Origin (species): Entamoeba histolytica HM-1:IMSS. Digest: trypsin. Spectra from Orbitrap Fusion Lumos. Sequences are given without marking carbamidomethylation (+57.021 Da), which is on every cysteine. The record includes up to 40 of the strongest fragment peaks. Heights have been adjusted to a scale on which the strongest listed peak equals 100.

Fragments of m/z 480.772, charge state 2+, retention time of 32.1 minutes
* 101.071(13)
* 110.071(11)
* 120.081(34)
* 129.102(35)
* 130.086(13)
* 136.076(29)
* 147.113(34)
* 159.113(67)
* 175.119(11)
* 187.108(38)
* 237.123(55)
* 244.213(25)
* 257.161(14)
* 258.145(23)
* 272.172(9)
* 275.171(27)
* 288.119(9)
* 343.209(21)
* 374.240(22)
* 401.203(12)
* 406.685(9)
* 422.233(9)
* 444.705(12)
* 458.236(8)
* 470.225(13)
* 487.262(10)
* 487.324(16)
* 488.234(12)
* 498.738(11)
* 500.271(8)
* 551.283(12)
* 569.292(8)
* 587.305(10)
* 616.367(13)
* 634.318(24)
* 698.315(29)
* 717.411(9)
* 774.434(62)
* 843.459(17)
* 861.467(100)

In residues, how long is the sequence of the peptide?
Peptide length = 9 residues.

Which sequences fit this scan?
1) VSGTELVQK: 0.99

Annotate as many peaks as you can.
147.113 y1 +K, 275.171 y2 +Q, 374.240 y3 +V, 487.324 y4 +L, 616.367 y5 +E, 717.411 y6 +T, 774.434 y7 +G, 861.467 y8 +S, 187.108 b2 +VS, 587.305 b6, 129.102 y1-H2O, 130.086 y1-NH3, 257.161 y2-H2O, 258.145 y2-NH3, 843.459 y8-H2O, 422.233 y8-H2O^2+, 569.292 b6-H2O, 159.113 a2, 288.119 internal GTE, 401.203 internal GTEL, 101.071 Imm-Q